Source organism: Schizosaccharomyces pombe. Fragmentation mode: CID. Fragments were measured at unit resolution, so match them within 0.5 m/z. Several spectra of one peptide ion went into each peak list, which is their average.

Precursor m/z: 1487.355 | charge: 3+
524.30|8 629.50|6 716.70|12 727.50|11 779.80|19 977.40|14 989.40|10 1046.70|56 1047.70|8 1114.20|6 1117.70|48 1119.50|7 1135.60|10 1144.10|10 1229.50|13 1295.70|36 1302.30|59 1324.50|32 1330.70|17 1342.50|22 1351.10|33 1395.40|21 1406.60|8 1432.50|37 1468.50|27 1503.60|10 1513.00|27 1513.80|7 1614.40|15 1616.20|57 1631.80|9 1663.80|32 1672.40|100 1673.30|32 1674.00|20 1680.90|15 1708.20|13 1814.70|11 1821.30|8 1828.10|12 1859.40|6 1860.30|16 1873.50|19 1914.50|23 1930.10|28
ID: NYDPSHDVEGDIGLSVDDATDAVTDADGIATNVAGSVSSGSAGIPK
Posterior probability: 90%
Mods: none | Source protein: 3-isopropylmalate dehydratase (leu2, O14289) | Taxon: Schizosaccharomyces pombe
Ion assignments:
- b33²⁺, 1672.40
- y18 or y35²⁺, 1616.20
- y12, 1046.70
- y13, 1117.70
- y41³⁺, 1295.70
- y29²⁺, 1324.50
- b14, 1513.00
- b12, 1342.50
- y36²⁺, 1674.00
- y15, 1330.70
- b16-H2O, 1680.90
- b34²⁺, 1708.20
- b11, 1229.50
- y8 or y16²⁺, 716.70
- y11, 989.40
- b22²⁺, 1144.10
- y12 13C, 1047.70
- b14 13C, 1513.80
- y25-H2O²⁺, 1114.20
- y7, 629.50